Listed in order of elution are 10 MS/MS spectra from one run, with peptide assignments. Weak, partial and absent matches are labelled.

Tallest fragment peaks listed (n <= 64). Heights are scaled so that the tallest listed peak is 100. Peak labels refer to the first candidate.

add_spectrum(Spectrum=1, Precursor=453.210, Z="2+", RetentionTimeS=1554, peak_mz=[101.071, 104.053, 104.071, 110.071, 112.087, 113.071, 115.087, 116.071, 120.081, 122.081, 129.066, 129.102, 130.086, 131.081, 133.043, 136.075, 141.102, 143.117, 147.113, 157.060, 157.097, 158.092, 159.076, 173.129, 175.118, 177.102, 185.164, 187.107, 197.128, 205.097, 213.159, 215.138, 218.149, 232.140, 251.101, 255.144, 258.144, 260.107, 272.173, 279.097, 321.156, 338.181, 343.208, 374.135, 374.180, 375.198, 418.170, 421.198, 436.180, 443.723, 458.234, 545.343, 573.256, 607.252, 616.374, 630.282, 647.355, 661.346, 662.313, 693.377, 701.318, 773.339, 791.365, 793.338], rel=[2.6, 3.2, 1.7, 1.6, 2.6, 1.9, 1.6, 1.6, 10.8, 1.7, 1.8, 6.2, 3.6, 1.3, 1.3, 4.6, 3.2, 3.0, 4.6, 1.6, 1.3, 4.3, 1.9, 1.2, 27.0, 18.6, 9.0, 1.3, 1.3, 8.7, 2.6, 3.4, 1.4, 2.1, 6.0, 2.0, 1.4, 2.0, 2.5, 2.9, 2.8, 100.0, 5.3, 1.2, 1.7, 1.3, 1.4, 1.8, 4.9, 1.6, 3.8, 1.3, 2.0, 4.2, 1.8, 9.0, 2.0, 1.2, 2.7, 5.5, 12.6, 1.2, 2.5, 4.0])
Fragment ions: none
What it could be: no reliable match
Neutral mass: 904.405 Da

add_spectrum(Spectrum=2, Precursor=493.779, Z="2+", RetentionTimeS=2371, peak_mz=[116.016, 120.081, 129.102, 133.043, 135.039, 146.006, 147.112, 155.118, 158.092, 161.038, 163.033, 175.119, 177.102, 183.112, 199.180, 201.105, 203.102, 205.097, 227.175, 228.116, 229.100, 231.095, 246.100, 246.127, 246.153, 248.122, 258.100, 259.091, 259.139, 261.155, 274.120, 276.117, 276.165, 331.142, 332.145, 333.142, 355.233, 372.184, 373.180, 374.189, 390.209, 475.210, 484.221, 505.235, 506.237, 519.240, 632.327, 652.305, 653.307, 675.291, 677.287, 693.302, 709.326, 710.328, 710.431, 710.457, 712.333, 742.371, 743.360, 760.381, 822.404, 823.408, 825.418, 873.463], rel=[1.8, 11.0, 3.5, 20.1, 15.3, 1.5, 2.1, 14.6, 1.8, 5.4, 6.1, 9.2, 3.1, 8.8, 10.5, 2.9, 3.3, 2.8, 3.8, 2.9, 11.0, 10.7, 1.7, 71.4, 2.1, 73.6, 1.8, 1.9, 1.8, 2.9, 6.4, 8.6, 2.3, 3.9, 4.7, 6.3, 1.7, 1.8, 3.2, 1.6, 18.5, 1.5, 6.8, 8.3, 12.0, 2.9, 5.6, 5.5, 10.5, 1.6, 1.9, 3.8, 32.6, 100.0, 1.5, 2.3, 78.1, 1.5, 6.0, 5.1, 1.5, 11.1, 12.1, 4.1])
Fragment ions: y(1) +K at 147.112; y(2) +N at 261.155; y(4) +EE at 519.240; y(5) +I at 632.327; y(6) +Q at 760.381; y(7) +L at 873.463; b(2) +IL at 227.175; b(3) +Q at 355.233; y(1)-H2O at 129.102; y(3)-H2O at 372.184; y(6)-H2O at 742.371; y(6)-NH3 at 743.360; a(2) at 199.180
What it could be:
1. ILQIEENK - 0.90
Calculated mass: 985.5444 Da
Taxon: Marchantia polymorpha
Neutral mass: 985.543 Da

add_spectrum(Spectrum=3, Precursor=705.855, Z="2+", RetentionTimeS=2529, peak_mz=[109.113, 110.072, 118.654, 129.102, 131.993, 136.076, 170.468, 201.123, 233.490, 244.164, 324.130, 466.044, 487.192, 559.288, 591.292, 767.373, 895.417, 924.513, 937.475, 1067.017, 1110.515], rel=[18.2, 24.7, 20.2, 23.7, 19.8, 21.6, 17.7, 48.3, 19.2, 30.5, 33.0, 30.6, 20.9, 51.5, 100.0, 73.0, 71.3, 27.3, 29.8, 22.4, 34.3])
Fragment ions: y(2) +PK at 244.164; y(9) at 924.513; b(3) +DAH at 324.130; b(4) +Y at 487.192; y(1)-H2O at 129.102; H immonium at 110.072; Y immonium at 136.076
What it could be:
1. DAHYIEPGVANPK - 0.70
2. none of these - 0.30
Neutral mass: 1409.695 Da

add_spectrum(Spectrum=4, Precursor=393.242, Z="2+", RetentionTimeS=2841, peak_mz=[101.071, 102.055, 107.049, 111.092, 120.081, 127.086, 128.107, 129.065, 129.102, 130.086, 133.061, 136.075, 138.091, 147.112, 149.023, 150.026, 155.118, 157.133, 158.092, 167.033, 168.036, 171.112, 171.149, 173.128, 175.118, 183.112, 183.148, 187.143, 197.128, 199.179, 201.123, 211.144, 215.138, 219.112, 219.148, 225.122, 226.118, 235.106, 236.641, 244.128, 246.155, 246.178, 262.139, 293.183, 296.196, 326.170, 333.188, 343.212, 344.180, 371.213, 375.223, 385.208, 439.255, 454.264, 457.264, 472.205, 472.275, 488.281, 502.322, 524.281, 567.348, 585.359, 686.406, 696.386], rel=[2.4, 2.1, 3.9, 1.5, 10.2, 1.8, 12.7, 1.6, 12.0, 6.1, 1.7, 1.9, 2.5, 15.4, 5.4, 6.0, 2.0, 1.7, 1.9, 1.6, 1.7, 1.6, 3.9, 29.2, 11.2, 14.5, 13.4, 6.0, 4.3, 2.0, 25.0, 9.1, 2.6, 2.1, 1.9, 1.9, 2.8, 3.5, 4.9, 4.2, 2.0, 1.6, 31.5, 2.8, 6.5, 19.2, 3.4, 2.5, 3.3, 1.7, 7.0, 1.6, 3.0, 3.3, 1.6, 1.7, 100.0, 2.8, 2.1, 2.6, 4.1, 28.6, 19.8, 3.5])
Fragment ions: y(1) +K at 147.112; y(2) +D at 262.139; y(3) +I at 375.223; y(4) +P at 472.275; y(4)++ at 236.641; y(5) +I at 585.359; y(5)++ at 293.183; y(6) +T at 686.406; b(2) +VT at 201.123; y(1)-H2O at 129.102; y(1)-NH3 at 130.086; y(2)-H2O at 244.128; y(4)-H2O at 454.264; y(5)-H2O at 567.348; b(2)-H2O at 183.112; b(3)-H2O at 296.196; a(2) at 173.128; internal IP-CO at 183.148; internal TI-CO at 187.143; internal TI-H2O at 197.128; internal IP at 211.144; internal TI at 215.138; internal PID at 326.170; internal IPID at 439.255
What it could be:
1. VTIPIDK - 0.95
Calculated mass: 784.4695 Da
Neutral mass: 784.469 Da

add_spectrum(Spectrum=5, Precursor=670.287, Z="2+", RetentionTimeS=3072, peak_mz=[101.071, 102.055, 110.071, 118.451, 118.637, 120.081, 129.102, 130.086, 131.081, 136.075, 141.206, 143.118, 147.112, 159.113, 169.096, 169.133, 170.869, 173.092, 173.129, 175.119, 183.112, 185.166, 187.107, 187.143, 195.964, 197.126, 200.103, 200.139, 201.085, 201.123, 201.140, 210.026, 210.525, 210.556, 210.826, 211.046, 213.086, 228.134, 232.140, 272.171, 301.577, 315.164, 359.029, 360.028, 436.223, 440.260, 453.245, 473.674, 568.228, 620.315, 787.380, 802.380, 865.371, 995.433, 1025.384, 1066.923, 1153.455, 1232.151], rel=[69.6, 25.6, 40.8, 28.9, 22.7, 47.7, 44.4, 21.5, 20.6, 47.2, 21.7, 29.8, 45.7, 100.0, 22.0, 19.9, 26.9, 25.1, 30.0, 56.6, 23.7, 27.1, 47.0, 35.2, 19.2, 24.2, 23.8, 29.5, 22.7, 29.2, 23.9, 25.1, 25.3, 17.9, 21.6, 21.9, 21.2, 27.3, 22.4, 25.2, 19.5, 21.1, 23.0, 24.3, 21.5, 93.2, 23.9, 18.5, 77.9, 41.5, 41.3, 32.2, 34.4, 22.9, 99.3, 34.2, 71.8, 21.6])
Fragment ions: none
What it could be: unassigned
Neutral mass: 1338.559 Da

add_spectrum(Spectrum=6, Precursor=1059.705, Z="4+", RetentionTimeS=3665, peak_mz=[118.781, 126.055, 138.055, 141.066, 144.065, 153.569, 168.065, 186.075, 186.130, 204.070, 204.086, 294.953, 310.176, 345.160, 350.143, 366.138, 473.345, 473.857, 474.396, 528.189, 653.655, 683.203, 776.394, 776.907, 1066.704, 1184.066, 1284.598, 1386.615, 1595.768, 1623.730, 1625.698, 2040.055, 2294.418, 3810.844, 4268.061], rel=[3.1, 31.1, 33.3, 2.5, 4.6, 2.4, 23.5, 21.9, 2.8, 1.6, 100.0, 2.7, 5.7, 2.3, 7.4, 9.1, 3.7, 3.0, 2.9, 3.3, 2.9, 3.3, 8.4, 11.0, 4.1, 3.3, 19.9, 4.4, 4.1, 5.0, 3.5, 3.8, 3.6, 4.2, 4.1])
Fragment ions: none
What it could be: no reliable match
Neutral mass: 4234.791 Da

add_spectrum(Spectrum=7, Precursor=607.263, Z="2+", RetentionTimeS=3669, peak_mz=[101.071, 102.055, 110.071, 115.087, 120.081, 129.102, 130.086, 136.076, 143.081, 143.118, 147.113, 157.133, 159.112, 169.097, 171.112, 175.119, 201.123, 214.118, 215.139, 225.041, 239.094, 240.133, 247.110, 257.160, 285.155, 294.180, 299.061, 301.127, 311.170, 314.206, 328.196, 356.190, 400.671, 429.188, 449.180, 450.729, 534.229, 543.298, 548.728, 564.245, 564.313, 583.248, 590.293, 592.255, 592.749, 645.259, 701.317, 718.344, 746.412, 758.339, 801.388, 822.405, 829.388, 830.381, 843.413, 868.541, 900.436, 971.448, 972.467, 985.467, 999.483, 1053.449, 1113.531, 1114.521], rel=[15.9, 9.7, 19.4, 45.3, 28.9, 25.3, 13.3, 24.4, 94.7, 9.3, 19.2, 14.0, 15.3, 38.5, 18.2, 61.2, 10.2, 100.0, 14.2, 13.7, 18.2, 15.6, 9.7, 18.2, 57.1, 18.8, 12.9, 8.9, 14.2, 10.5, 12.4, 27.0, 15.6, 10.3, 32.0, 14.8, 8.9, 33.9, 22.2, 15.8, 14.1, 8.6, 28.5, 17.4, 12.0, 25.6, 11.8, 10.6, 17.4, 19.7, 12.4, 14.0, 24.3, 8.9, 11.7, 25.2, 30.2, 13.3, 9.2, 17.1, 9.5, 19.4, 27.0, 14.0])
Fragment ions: none
What it could be: unassigned
Neutral mass: 1212.511 Da

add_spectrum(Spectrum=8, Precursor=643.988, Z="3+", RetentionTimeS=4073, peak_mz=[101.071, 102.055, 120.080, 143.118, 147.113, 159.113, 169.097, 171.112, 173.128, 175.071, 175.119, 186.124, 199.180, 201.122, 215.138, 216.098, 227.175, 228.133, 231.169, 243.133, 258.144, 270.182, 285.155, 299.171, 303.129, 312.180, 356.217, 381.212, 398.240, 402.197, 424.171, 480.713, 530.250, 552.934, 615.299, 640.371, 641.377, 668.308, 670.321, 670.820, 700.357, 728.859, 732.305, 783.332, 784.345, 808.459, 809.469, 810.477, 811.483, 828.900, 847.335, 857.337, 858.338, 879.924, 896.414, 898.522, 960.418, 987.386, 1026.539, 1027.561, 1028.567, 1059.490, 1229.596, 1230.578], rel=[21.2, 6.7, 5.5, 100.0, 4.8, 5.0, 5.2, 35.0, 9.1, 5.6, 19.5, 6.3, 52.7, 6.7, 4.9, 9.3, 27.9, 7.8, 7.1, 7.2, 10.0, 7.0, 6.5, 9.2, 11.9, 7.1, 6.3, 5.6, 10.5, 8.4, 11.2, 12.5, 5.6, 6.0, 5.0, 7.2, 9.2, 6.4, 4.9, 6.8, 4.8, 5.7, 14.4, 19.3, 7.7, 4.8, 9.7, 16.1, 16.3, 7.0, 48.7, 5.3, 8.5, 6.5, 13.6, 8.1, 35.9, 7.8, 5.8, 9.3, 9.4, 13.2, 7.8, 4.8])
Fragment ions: none
What it could be: no confident match
Neutral mass: 1928.942 Da

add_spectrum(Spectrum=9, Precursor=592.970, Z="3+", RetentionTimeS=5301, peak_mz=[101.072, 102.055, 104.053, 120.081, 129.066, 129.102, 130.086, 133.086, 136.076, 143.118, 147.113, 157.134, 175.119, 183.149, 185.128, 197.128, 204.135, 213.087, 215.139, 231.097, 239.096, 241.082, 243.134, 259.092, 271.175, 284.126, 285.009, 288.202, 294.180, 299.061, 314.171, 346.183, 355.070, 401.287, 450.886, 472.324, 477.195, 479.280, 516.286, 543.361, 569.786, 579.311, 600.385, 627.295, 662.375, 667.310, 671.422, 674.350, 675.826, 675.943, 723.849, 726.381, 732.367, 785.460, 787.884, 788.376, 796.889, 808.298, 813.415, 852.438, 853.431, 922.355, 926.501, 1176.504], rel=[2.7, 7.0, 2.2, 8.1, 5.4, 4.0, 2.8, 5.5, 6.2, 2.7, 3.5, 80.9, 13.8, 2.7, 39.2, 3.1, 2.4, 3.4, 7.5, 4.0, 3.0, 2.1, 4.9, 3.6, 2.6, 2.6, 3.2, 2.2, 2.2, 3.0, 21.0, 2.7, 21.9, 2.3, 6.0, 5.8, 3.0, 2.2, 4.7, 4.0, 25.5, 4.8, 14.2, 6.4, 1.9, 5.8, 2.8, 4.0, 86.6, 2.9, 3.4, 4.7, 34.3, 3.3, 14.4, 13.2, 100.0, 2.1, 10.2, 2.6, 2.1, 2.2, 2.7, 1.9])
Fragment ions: none
What it could be: none found
Neutral mass: 1775.888 Da

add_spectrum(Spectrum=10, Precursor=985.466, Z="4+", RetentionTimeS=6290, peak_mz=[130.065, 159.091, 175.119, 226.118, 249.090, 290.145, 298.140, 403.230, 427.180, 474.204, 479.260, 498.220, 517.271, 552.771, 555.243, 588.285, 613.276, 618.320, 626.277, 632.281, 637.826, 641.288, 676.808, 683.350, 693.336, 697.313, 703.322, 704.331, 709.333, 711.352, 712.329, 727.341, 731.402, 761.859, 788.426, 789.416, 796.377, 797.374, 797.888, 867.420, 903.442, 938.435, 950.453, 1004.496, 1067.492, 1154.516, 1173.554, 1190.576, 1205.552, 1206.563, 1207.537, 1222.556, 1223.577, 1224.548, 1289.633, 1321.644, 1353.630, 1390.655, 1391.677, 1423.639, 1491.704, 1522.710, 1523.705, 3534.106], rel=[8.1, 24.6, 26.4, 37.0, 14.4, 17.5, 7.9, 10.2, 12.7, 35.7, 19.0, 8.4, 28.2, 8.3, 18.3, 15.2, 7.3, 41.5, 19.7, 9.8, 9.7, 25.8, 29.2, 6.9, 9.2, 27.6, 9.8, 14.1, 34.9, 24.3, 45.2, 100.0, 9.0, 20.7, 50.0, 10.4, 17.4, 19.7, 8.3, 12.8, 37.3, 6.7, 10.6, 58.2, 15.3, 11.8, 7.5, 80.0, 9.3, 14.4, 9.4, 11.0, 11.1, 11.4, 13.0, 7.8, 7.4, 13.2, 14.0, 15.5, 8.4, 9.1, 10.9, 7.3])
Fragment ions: none
What it could be: not identified
Neutral mass: 3937.835 Da

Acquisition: Source species: Marchantia polymorpha. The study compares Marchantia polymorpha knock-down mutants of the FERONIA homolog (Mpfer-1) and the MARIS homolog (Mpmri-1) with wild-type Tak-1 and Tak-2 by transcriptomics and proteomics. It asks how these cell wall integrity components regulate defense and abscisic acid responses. Sample details: run type: fraction series; material: thallus with rhizoids; pooled conditions: Tak-1, Tak-2, Mpfer-1, Mpmri-1; extract: strong cation exchange fractionation; fraction: SCX fraction 6. Protease for the digest: trypsin. The instrument in this experiment was Q Exactive Plus; ions were fragmented by HCD.